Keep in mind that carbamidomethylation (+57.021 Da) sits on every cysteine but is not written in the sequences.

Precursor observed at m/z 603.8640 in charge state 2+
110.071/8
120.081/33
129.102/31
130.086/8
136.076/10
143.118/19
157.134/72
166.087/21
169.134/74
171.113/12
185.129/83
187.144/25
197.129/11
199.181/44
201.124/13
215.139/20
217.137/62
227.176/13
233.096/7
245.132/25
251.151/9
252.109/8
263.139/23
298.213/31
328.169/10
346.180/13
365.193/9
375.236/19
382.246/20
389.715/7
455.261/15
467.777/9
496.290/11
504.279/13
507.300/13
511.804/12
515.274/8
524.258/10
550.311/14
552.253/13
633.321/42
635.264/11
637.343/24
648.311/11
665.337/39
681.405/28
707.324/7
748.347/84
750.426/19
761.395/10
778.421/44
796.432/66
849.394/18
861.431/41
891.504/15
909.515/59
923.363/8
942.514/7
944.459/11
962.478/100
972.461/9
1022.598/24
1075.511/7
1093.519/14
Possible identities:
* AIIIDGKNHLL 99%
PTMs: none
Monoisotopic mass: 1205.7132 Da
Explained intensity: 33%
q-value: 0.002
Protein's organism: Caenorhabditis elegans
Precursor neutral mass: 1205.713 Da
Fragment assignments:
382.246 → y3
496.290 → y4
681.405 → y6
796.432 → y7
909.515 → y8
455.261 → y8(2+)
1022.598 → y9
511.804 → y9(2+)
185.129 → b2
298.213 → b3
227.176 → y2-18
778.421 → y7-18
389.715 → y7-18(2+)
891.504 → y8-18
157.134 → a2
365.193 → internal NHL
110.071 → imm H

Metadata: Sample source (organism): Caenorhabditis elegans. Experimental condition: strain: syp-4::ha(ie29); gfp::cosa-1(meIs8); genotype: HA-tagged SYP-4, GFP-tagged COSA-1; material: meiotic nuclei from germline; time: young adult (48 hours after L1); medium: peptone-enriched nematode growth medium with E. coli OP50; treatment: bait: anti-HA antibody (SYP-4::HA); extract: anti-HA immunoprecipitation, in-gel digestion. Proteins were proteolysed with chymotrypsin.